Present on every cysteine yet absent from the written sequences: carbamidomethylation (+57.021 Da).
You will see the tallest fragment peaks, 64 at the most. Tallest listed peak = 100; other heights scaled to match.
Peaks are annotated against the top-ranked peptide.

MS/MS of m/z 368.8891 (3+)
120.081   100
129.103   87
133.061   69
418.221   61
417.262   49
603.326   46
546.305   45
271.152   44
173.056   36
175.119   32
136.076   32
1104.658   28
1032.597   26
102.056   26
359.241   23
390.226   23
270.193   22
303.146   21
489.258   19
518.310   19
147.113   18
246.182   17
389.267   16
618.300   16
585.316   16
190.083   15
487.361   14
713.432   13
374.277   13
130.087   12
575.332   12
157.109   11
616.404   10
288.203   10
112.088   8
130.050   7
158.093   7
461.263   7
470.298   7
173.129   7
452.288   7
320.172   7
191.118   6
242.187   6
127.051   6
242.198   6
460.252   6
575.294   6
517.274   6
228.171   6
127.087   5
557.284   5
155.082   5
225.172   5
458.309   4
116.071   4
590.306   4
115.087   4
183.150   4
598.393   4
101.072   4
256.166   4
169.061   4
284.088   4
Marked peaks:
m/z 102.056: E immonium
m/z 112.088: R-NH3 immonium
m/z 120.081: F immonium
m/z 129.103: y1-H2O
m/z 130.087: y1-NH3
m/z 147.113: y1
m/z 228.171: y2-H2O
m/z 246.182: y2
m/z 271.152: b2
m/z 374.277: y3
m/z 390.226: a3
m/z 418.221: b3
m/z 461.263: a4
m/z 470.298: int(ELKV)
m/z 487.361: y4
m/z 489.258: b4
m/z 590.306: a5
m/z 598.393: y5-H2O
m/z 616.404: y5
m/z 618.300: b5
m/z 1104.658: parent
Best hit: RNFAELKVK [99%]
Modifications: none | Precursor error: +0.3 ppm | Share of listed intensity explained: 45% | Species: Mus musculus | Precursor neutral mass: 1103.645 Da | Order not fixed by the main ion series: R1-N2

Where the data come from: Organism: Mus musculus. Digestion protease: trypsin. Data were collected on Q Exactive HF. Where isotope peaks gave a fragment's charge, it was converted to its singly charged m/z.